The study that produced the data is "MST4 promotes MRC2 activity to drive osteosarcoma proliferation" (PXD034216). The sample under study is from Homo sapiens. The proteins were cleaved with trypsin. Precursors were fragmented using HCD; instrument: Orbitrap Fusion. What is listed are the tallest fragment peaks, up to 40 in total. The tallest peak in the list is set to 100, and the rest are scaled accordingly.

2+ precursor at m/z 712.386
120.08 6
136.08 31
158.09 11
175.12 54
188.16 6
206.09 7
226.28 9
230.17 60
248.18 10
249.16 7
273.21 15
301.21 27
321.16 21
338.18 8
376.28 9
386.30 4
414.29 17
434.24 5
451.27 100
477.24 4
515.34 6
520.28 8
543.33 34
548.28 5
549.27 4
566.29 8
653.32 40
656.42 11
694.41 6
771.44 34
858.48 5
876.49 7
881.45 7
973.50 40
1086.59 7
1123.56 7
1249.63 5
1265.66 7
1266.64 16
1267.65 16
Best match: (tmt)-ALELDSN(deam)LYR
Reliability: 99%
Modified residues: a TMT 6/10/11-plex tag on the N-terminus and deamidation on N7 | Chemical formula: C60[13C]4H103N14[15N]O21 | Calculated mass: 1422.7557 Da | Cleavages seen: 9 of 9 | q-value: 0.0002 | From protein: Myosin-9 (MYH9, P35579) | Position in protein: 746-755 | Species: Homo sapiens | Observed mass: 1422.757 Da | Order not fixed by the main ion series: none
Ion assignments: 136.08 (immonium Y) | 158.09 (y1-NH3) | 175.12 (y1) | 230.17 (whole tag) | 273.21 (a1) | 301.21 (b1) | 321.16 (y2-NH3) | 338.18 (y2) | 386.30 (a2) | 414.29 (b2) | 434.24 (y3-NH3) | 451.27 (y3) | 515.34 (a3) | 543.33 (b3) | 548.28 (y4-H2O) | 549.27 (y4-NH3) | 566.29 (y4) | 653.32 (y5) | 656.42 (b4) | 771.44 (b5) | 858.48 (b6) | 973.50 (b7) | 1086.59 (b8) | 1123.56 (y9)